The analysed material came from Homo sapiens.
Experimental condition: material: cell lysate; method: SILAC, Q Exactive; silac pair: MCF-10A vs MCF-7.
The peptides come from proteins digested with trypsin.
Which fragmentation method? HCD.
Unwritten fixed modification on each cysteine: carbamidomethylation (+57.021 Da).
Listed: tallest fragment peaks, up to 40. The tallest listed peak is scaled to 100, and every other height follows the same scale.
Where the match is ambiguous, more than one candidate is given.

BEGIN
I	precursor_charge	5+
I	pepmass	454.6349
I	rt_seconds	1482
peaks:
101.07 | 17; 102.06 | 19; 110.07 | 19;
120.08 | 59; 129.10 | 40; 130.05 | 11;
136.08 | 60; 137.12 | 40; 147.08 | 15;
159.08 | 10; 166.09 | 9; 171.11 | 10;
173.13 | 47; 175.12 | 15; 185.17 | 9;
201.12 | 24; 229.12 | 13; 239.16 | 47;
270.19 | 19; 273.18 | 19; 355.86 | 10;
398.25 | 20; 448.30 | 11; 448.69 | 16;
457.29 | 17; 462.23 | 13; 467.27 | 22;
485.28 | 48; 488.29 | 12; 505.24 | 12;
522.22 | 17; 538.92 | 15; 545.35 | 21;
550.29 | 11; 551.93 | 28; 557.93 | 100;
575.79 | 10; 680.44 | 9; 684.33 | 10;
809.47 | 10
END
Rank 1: RLQSIGTENTEENRRFYR
Estimated confidence: 90%
Close rivals: none
Modified residues: none
Molecular formula: C95H153N33O32
Monoisotopic mass: 2268.1359 Da
Precursor mass error: +1.0 ppm
Backbone bonds with an ion: 8 of 17
From protein: Fructose-bisphosphate aldolase A (ALDOA, P04075)
Protein positions: 43-60
Species: Homo sapiens
Precursor neutral mass: 2268.138 Da
Identified fragments:
y13+++ 557.93
immonium Y 136.08
immonium F 120.08
b4 485.28
internal SI-CO 173.13
internal SI 201.12
b4-H2O 467.27
b3 398.25
b2 270.19
immonium E 102.06
a4 457.29
immonium Q 101.07
y12+++ 538.92
y1 175.12
y10+++ 462.23
y11+++ 505.24
internal IG 171.11
internal GT 159.08
y10-NH3++ 684.33